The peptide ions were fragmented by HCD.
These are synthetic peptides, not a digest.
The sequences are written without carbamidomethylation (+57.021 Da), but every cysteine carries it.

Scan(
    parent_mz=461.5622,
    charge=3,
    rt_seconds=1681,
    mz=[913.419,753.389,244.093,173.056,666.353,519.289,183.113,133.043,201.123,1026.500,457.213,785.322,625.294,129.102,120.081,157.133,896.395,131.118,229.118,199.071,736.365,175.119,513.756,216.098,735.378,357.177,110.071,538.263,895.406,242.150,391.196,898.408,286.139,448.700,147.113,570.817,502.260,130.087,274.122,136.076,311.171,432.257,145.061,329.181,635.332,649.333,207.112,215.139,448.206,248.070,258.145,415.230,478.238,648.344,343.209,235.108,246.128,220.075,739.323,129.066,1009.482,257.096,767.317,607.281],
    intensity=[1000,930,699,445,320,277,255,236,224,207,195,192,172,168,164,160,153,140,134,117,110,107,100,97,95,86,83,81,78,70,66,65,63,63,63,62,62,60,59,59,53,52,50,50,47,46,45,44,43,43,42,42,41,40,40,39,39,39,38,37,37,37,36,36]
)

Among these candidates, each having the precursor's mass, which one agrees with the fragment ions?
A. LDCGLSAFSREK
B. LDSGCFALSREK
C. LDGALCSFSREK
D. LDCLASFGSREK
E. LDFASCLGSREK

LDGALCSFSREK, candidate C. Matched ions (b and y): 5 for A, 4 for B, 12 for C, 4 for D and 4 for E.

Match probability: 0.99
Peak annotations: F immonium (120.081) | GA internal (129.066) | y1-H2O (129.102) | y1-NH3 (130.087) | C(cam) immonium (133.043) | DG-CO internal (145.061) | y1 (147.113) | DG internal (173.056) | a2 (201.123) | SF-CO internal (207.112) | CS-CO internal (220.075) | b2 (229.118) | SF internal (235.108) | GAL internal (242.150) | DGA internal (244.093) | LC-CO internal (246.128) | CS internal (248.070) | a3 (258.145) | LC internal (274.122) | b3 (286.139) | a4 (329.181) | b4 (357.177) | y3-NH3 (415.230) | y3 (432.257) | y7-H2O²⁺ (448.206) | y7-NH3²⁺ (448.700) | y7²⁺ (457.213) | SFSR internal (478.238) | y4-NH3 (502.260) | y8²⁺ (513.756) | y4 (519.289) | y5-H2O (648.344) | y5-NH3 (649.333) | y5 (666.353) | y6-H2O (735.378) | y6-NH3 (736.365) | y6 (753.389) | y7-H2O (895.406) | y7-NH3 (896.395) | y7 (913.419) | y8-NH3 (1009.482) | y8 (1026.500)